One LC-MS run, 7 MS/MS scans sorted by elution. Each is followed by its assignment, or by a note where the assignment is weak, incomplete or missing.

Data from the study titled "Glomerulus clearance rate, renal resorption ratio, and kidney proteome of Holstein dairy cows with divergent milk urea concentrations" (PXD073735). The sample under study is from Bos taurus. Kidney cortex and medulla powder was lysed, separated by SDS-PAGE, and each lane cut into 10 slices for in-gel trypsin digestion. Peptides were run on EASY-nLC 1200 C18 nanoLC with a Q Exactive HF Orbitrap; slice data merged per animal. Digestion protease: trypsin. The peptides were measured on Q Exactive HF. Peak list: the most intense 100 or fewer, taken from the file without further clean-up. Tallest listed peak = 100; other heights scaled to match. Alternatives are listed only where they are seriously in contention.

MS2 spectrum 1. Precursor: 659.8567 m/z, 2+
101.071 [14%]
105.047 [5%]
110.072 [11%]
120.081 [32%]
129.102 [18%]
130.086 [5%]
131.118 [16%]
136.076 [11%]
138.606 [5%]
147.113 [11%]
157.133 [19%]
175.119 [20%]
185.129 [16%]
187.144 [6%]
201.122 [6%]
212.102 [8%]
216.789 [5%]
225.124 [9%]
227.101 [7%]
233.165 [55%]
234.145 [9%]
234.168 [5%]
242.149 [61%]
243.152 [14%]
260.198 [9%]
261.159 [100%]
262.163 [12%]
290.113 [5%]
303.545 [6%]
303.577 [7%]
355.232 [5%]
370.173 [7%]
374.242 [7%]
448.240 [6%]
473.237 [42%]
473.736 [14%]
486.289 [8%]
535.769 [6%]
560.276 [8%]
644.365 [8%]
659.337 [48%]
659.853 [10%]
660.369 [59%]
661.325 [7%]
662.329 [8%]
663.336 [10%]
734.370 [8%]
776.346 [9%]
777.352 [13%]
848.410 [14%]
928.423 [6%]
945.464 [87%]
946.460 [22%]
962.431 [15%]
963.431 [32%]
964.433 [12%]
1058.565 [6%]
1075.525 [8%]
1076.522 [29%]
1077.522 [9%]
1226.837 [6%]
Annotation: 147.113 -> y_1, 234.145 -> y_2, 448.240 -> y_4, 663.336 -> y_6, 734.370 -> y_7, 848.410 -> y_8, 945.464 -> y_9, 473.237 -> y_9++, 261.159 -> b_2, 374.242 -> b_3, 129.102 -> y_1-H2O, 130.086 -> y_1-NH3, 233.165 -> a_2, 659.853 -> precursor++, 212.102 -> int(PN), 370.173 -> int(PNAS), 101.071 -> immonium Q, 120.081 -> immonium F, 234.168 -> a_2 isotope, 262.163 -> b_2 isotope, 473.736 -> y_9++ isotope, 946.460 -> y_9 isotope
Likeliest peptide: FLIPNASQAE(me)SK
Posterior probability: 85%
Theoretical neutral mass: 1317.6929 Da | Bond coverage: 8 of 11 | Taxon: Bos taurus | Observed mass: 1317.699 Da

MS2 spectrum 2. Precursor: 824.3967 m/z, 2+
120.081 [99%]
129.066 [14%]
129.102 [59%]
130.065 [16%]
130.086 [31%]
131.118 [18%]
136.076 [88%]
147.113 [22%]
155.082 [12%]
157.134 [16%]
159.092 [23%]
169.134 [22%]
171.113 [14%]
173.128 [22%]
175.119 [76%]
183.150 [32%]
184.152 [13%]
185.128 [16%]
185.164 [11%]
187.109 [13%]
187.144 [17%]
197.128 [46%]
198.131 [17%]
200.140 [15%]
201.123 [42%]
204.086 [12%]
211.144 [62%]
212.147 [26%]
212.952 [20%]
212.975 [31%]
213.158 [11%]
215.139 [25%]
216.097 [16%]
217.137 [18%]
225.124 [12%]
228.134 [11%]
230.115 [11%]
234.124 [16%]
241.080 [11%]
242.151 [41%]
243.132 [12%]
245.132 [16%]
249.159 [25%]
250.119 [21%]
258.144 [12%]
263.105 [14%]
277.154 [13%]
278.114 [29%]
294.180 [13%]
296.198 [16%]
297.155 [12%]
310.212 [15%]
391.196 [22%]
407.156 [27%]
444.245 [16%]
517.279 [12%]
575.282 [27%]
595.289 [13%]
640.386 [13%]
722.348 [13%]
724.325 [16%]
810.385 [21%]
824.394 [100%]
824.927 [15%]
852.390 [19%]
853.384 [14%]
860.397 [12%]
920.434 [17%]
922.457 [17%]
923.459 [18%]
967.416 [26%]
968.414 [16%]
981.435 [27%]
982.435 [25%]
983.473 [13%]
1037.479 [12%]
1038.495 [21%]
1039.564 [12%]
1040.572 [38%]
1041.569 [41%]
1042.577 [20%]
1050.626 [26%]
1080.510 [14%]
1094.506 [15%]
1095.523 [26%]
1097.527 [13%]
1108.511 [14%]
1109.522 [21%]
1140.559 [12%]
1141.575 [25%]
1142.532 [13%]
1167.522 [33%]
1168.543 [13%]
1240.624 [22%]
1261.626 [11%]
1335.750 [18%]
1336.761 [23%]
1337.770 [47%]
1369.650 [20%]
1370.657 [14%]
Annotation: 175.119 -> y_1, 575.282 -> y_5, 722.348 -> y_6, 922.457 -> y_8, 1037.479 -> y_9, 1108.511 -> y_10, 1369.650 -> y_12, 277.154 -> b_2, 391.196 -> b_3, 724.325 -> b_6, 1168.543 -> b_10, 249.159 -> a_2, 120.081 -> immonium F, 136.076 -> immonium Y, 923.459 -> y_8 isotope, 1109.522 -> y_10 isotope, 1370.657 -> y_12 isotope
Likeliest peptide: YLNFADLSFPESSR at M+2
Posterior probability: 95%
Theoretical neutral mass: 1644.7784 Da | Bond coverage: 9 of 13 | Taxon: Bos taurus | Observed mass: 1646.779 Da (M+2 peak)

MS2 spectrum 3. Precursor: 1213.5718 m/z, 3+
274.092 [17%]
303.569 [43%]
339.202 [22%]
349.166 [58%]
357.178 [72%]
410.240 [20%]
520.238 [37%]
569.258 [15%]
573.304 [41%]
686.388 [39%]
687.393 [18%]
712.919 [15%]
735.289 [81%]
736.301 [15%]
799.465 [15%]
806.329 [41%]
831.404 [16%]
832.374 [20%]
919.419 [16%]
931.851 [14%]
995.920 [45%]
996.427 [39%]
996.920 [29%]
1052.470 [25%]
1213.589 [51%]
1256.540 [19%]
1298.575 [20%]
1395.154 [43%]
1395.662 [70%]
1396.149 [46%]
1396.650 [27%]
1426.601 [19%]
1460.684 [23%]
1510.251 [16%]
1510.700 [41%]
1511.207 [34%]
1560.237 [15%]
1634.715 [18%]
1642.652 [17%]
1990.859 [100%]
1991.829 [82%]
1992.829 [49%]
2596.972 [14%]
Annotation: 349.166 -> y_2, 735.289 -> y_5, 806.329 -> y_6, 919.419 -> y_7, 1298.575 -> y_10, 1426.601 -> y_11, 1634.715 -> y_13, 1990.859 -> y_17, 995.920 -> y_17++, 1052.470 -> y_18++, 1395.154 -> y_24++, 357.178 -> b_3, 520.238 -> b_4, 831.404 -> b_7-H2O, 832.374 -> b_7-NH3, 339.202 -> int(PIQ), 410.240 -> int(PIQA), 573.304 -> int(PIQAY), 686.388 -> int(PIQAYI), 687.393 -> int(PIQAYI) isotope, 996.427 -> y_17++ isotope, 996.920 -> y_17++ 2nd isotope, 1395.662 -> y_24++ isotope
Likeliest peptide: NLEYVTEPIQAYIIPSGDAHQSEYIAPC(pam)DC(pam)R at M+1
Posterior probability: 85%
Theoretical neutral mass: 3636.6865 Da | Bond coverage: 12 of 30 | Taxon: Bos taurus | Observed mass: 3637.694 Da (M+1 peak)

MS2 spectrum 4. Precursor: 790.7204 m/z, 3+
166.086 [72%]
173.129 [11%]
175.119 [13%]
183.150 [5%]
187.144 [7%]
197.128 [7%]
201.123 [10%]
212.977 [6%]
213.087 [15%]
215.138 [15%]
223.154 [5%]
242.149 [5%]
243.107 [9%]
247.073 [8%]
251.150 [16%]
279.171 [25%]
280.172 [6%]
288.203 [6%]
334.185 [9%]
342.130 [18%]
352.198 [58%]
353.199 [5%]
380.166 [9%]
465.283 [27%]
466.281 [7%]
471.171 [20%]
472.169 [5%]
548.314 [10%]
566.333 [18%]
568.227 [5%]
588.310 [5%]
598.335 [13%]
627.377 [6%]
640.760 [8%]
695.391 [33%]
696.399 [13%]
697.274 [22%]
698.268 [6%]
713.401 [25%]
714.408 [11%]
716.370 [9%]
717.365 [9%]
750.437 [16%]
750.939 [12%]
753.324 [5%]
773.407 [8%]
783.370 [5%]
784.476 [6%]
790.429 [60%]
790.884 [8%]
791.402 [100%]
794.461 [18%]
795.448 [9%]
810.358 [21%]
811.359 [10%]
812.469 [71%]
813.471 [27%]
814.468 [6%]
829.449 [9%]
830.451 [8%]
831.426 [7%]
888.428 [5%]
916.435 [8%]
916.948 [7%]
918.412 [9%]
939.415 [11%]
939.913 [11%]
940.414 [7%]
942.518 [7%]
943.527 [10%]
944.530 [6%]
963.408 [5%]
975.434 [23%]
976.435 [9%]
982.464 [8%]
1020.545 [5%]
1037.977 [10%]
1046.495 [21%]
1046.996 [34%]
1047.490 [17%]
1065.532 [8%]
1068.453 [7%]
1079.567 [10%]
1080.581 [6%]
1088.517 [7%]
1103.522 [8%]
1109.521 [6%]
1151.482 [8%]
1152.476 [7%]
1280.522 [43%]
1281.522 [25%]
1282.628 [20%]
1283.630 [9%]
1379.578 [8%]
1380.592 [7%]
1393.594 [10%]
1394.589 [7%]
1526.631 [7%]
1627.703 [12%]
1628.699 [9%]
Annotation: 166.086 -> y_1, 279.171 -> y_2, 918.412 -> y_8, 975.434 -> y_9, 1088.517 -> y_10, 215.138 -> b_2, 352.198 -> b_3, 465.283 -> b_4, 566.333 -> b_5, 713.401 -> b_6, 812.469 -> b_7, 1282.628 -> b_11, 916.435 -> b_17++, 1046.495 -> b_19++, 197.128 -> b_2-H2O, 334.185 -> b_3-H2O, 548.314 -> b_5-H2O, 695.391 -> b_6-H2O, 794.461 -> b_7-H2O, 1037.977 -> b_19-NH3++, 187.144 -> a_2, 784.476 -> a_7, 213.087 -> int(PD), 223.154 -> int(IH-CO), 251.150 -> int(IH), 342.130 -> int(PDE), 380.166 -> int(GGHQ), 471.171 -> int(PDEE), 280.172 -> y_2 isotope, 353.199 -> b_3 isotope, 696.399 -> b_6-H2O isotope, 714.408 -> b_6 isotope, 813.471 -> b_7 isotope, 814.468 -> b_7 2nd isotope, 976.435 -> y_9 isotope, 1046.996 -> b_19++ isotope, 1047.490 -> b_19++ 2nd isotope, 1283.630 -> b_11 isotope
Likeliest peptide: TIHLTFVPDEEIGGHQGMELF
Posterior probability: 99%
Theoretical neutral mass: 2369.1362 Da | Bond coverage: 12 of 20 | Taxon: Bos taurus | Observed mass: 2369.139 Da

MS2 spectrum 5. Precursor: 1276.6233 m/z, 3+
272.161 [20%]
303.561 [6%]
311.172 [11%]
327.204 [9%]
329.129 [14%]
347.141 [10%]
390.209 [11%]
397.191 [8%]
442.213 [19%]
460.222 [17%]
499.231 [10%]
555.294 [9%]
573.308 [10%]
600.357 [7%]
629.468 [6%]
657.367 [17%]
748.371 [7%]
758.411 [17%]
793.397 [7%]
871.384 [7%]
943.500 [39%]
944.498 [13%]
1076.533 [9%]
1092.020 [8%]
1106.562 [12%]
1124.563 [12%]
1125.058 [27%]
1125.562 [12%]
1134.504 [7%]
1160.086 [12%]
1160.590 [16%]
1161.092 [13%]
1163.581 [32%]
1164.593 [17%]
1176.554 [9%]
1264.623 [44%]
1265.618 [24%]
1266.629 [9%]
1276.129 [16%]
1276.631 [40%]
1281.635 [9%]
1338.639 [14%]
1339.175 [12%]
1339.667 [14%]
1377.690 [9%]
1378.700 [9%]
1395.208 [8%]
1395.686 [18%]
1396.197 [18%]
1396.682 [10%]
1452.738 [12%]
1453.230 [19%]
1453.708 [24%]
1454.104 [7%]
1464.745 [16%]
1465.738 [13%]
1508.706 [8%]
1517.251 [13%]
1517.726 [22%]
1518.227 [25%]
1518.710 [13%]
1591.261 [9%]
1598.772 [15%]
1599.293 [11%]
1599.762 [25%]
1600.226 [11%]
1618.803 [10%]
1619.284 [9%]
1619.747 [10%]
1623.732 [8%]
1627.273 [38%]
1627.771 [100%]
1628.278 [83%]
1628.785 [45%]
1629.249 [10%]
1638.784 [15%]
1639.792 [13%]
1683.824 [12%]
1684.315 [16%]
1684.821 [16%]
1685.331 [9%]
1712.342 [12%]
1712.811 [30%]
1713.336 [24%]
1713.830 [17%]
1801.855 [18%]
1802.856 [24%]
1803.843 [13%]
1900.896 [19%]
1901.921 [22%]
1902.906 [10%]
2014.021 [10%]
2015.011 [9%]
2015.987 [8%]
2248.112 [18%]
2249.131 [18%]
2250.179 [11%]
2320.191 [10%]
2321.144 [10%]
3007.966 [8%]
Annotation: 390.209 -> y_3, 600.357 -> y_5, 657.367 -> y_6, 758.411 -> y_7, 943.500 -> y_9, 1106.562 -> y_10, 1163.581 -> y_11, 1264.623 -> y_12, 1377.690 -> y_13, 1464.745 -> y_14, 1638.784 -> y_15, 1801.855 -> y_16, 1900.896 -> y_17, 2014.021 -> y_18, 2248.112 -> y_20, 1124.563 -> y_20++, 1160.086 -> y_21++, 1338.639 -> y_24++, 1395.208 -> y_25++, 1452.738 -> y_26++, 1517.251 -> y_27++, 1598.772 -> y_28++, 1627.273 -> y_29++, 1683.824 -> y_30++, 1712.342 -> y_31++, 272.161 -> b_3, 460.222 -> b_5, 573.308 -> b_6, 793.397 -> b_8, 1281.635 -> b_23++, 1508.706 -> y_27-NH3++, 442.213 -> b_5-H2O, 555.294 -> b_6-H2O, 347.141 -> int(SAMG), 944.498 -> y_9 isotope, 1125.058 -> y_20++ isotope, 1125.562 -> y_20++ 2nd isotope, 1160.590 -> y_21++ isotope, 1161.092 -> y_21++ 2nd isotope, 1164.593 -> y_11 isotope, 1265.618 -> y_12 isotope, 1266.629 -> y_12 2nd isotope, 1378.700 -> y_13 isotope, 1453.230 -> y_26++ isotope, 1465.738 -> y_14 isotope, 1627.771 -> y_29++ isotope, 1628.278 -> y_29++ 2nd isotope, 1628.785 -> y_29++ 3rd isotope, 1639.792 -> y_15 isotope, 1684.315 -> y_30++ isotope, 1684.821 -> y_30++ 2nd isotope, 1685.331 -> y_30++ 3rd isotope, 1802.856 -> y_16 isotope, 2015.011 -> y_18 isotope, 2249.131 -> y_20 isotope
Likeliest peptide: LSAMGLGYEDIDEIAPHIVYC(pam)SITGYGQTGPLSQR at M+2
Posterior probability: 99%
Theoretical neutral mass: 3824.8390 Da | Bond coverage: 25 of 34 | Taxon: Bos taurus | Observed mass: 3826.848 Da (M+2 peak)

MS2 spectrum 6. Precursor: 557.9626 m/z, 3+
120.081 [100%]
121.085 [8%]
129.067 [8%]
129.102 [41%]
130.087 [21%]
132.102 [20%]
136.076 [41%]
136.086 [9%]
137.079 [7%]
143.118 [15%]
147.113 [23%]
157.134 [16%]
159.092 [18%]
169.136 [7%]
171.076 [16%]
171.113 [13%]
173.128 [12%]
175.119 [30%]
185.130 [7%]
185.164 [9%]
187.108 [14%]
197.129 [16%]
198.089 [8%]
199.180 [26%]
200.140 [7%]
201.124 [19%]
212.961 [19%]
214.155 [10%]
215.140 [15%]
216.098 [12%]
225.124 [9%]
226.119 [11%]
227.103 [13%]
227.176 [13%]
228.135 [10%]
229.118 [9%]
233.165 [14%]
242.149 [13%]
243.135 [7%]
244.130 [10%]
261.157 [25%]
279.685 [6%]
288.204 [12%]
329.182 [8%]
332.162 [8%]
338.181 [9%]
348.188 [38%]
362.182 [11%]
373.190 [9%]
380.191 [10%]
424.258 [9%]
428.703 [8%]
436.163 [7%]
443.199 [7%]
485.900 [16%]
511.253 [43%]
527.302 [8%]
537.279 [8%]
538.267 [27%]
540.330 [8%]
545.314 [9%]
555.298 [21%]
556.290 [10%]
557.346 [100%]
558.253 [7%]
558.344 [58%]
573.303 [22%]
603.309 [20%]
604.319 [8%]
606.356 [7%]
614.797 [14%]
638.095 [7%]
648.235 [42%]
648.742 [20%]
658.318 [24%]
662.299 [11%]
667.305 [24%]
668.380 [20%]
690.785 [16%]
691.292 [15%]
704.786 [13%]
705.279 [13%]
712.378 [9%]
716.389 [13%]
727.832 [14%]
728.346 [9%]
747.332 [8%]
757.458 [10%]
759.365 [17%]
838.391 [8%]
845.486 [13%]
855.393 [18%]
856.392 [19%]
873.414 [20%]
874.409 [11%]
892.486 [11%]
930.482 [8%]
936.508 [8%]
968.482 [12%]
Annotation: 147.113 -> y_1, 261.157 -> y_2, 348.188 -> y_3, 511.253 -> y_4, 658.318 -> y_5, 759.365 -> y_6, 380.191 -> y_6++, 873.414 -> y_7, 242.149 -> b_2, 373.190 -> b_3, 573.303 -> b_5, 129.102 -> y_1-H2O, 130.087 -> y_1-NH3, 244.130 -> y_2-NH3, 855.393 -> y_7-H2O, 856.392 -> y_7-NH3, 428.703 -> y_7-NH3++, 968.482 -> y_8-H2O, 225.124 -> b_2-NH3, 443.199 -> b_4-NH3, 555.298 -> b_5-H2O, 556.290 -> b_5-NH3, 668.380 -> b_6-H2O, 214.155 -> a_2, 545.314 -> a_5, 329.182 -> int(INT), 332.162 -> int(LMS), 120.081 -> immonium F, 136.076 -> immonium Y, 121.085 -> immonium F isotope, 137.079 -> immonium Y isotope, 874.409 -> y_7 isotope
Likeliest peptide: QLMSLIINTFYSNK
Posterior probability: 99%
Theoretical neutral mass: 1670.8702 Da | Bond coverage: 10 of 13 | Observed mass: 1670.866 Da

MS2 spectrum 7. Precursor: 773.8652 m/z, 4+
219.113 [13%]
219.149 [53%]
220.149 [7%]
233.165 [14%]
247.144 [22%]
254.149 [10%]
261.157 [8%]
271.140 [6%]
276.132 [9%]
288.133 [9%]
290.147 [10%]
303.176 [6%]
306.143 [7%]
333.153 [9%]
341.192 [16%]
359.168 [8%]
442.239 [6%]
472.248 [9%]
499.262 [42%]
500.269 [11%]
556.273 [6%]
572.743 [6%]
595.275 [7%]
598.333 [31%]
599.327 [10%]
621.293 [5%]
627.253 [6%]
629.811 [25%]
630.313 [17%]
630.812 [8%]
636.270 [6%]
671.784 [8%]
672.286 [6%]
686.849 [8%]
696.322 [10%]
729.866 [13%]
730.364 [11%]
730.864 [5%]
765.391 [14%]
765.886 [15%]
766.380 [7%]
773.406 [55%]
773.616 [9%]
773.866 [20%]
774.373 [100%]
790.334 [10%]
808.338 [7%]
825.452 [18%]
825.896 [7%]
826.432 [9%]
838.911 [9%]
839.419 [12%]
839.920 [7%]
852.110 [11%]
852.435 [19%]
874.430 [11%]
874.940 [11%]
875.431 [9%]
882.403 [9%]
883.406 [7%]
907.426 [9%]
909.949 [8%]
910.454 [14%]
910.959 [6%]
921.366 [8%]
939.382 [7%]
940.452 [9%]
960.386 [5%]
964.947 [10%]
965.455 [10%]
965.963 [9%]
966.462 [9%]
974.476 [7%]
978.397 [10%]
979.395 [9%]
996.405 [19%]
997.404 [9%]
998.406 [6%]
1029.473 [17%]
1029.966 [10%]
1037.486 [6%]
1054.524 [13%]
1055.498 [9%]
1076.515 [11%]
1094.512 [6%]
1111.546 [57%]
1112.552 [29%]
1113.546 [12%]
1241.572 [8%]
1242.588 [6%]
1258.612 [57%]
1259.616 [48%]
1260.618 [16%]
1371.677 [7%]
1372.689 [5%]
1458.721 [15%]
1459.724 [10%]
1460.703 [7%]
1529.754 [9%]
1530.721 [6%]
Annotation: 341.192 -> y_3, 442.239 -> y_4, 499.262 -> y_5, 598.333 -> y_6, 825.452 -> y_8, 1054.524 -> y_10, 1111.546 -> y_11, 556.273 -> y_11++, 1258.612 -> y_12, 629.811 -> y_12++, 1371.677 -> y_13, 1458.721 -> y_14, 729.866 -> y_14++, 1529.754 -> y_15, 765.391 -> y_15++, 838.911 -> y_16++, 874.430 -> y_17++, 909.949 -> y_18++, 247.144 -> b_2, 808.338 -> b_9, 939.382 -> b_10, 996.405 -> b_11, 1037.486 -> y_10-NH3, 1094.512 -> y_11-NH3, 1241.572 -> y_12-NH3, 621.293 -> y_12-NH3++, 790.334 -> b_9-H2O, 921.366 -> b_10-H2O, 978.397 -> b_11-H2O, 219.149 -> a_2, 219.113 -> int(AF), 233.165 -> int(IF-CO), 261.157 -> int(IF), 271.140 -> int(QAA), 276.132 -> int(FQ), 288.133 -> int(FAS-H2O), 290.147 -> int(AAF), 306.143 -> int(FAS), 333.153 -> int(GFQ), 500.269 -> y_5 isotope, 630.313 -> y_12++ isotope, 630.812 -> y_12++ 2nd isotope, 730.364 -> y_14++ isotope, 730.864 -> y_14++ 2nd isotope, 765.886 -> y_15++ isotope, 839.419 -> y_16++ isotope, 839.920 -> y_16++ 2nd isotope, 910.454 -> y_18++ isotope, 910.959 -> y_18++ 2nd isotope, 979.395 -> b_11-H2O isotope, 997.404 -> b_11 isotope, 998.406 -> b_11 2nd isotope, 1112.552 -> y_11 isotope, 1113.546 -> y_11 2nd isotope, 1259.616 -> y_12 isotope, 1260.618 -> y_12 2nd isotope, 1372.689 -> y_13 isotope, 1459.724 -> y_14 isotope
Likeliest peptide: FVSDGSGTGMGFQAAFASIFGNDNIVGTHGK at M+3
Posterior probability: 65%
Alternative assignments: FVSDGSGTGMGFQ(deam)AAFASIFGNDNIVGTHGK at M+2 [35%]
Taxon: Bos taurus | Observed mass: 3091.432 Da (M+3 peak)